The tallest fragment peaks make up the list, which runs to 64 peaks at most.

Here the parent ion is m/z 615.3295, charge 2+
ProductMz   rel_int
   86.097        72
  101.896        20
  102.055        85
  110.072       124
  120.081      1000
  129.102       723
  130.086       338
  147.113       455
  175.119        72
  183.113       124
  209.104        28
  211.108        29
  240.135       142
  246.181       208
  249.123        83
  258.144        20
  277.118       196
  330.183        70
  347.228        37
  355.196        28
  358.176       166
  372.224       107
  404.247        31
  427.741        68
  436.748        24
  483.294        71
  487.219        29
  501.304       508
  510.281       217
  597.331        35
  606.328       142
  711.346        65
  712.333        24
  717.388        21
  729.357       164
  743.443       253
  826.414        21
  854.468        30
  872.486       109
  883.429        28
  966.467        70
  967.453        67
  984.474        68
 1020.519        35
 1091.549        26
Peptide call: (-17.03)-QVFEKNPGTVK (prob. 99%)
Elemental formula: C56H88N14O17; Precursor error: -0.6 ppm; Protein: Large ribosomal subunit protein eL20 (rpl-18A, O44480); Neutral mass: 1228.644 Da
Fragment assignments: imm E = 102.055; imm F = 120.081; y1-H2O = 129.102; y1-NH3 = 130.086; y1 = 147.113; a2 = 183.113; b2 = 211.108; internal EK-H2O = 240.135; y2 = 246.181; internal FE-CO = 249.123; internal EK = 258.144; internal FE = 277.118; a3 = 330.183; y3 = 347.228; internal PGTV = 355.196; b3 = 358.176; y7²⁺ = 372.224; y4 = 404.247; y8-H2O²⁺ = 427.741; y8²⁺ = 436.748; y5-H2O = 483.294; b4 = 487.219; y5 = 501.304; y9²⁺ = 510.281; y6-H2O = 597.331; parent-H2O²⁺ = 606.328; b6-H2O = 711.346; b6-NH3 = 712.333; b6 = 729.357; y7 = 743.443; b7 = 826.414; y8-H2O = 854.468; y8 = 872.486; b8 = 883.429; b9-H2O = 966.467; b9-NH3 = 967.453; b9 = 984.474

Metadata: Sampled organism(s): Caenorhabditis elegans. Recorded for this sample: material: whole animals, neuronal proteins labelled by TurboID; genotype: pan-neuronal pkc-1(A160E) gain of function; pan-neuronal TurboID; time: young adult; extract: streptavidin-enriched proteins, total peptides. Peptides were generated by digestion with trypsin. Recorded with HCD fragmentation (instrument: Q Exactive HF).